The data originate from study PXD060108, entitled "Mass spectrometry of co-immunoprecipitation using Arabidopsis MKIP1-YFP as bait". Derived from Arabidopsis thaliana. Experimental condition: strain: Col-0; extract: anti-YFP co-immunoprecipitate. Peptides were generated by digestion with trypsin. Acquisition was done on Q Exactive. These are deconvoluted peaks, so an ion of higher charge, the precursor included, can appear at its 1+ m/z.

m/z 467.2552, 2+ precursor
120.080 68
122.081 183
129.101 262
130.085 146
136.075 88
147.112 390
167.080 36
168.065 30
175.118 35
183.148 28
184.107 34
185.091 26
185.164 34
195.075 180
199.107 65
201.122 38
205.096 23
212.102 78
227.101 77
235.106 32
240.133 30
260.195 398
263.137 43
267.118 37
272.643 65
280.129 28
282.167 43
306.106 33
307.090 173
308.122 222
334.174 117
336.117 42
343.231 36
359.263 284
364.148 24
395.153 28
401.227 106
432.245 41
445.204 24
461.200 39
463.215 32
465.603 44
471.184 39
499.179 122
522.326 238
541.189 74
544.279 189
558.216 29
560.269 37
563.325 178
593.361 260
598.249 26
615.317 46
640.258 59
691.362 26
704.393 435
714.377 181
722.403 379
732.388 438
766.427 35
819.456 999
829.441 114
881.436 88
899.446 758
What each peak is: 819.456 [y7], 704.393 [y6-H2O], 260.195 [y2], 147.112 [y1], 722.403 [y6], 359.263 [y3], 129.101 [y1-H2O], 593.361 [y5], 522.326 [y4], 195.075 [b2-NH3], 130.085 [y1-NH3], 334.174 [internal AYV], 401.227 [y7-H2O^2+], 136.075 [immonium Y], 212.102 [b2], 227.101 [internal PE], 199.107 [internal PE-CO], 263.137 [internal YV], 461.200 [internal PEAY], 560.269 [internal PEAYV], 184.107 [a2], 463.215 [internal EAYV], 235.106 [internal AY], 558.216 [b5-NH3], 395.153 [b4-NH3], 364.148 [internal EAY]
Possible peptides:
1. NPEAYVLK [99%]
Calculated monoisotopic mass: 932.4967 Da | Matched intensity: 57% | Bonds covered: 7 of 7 | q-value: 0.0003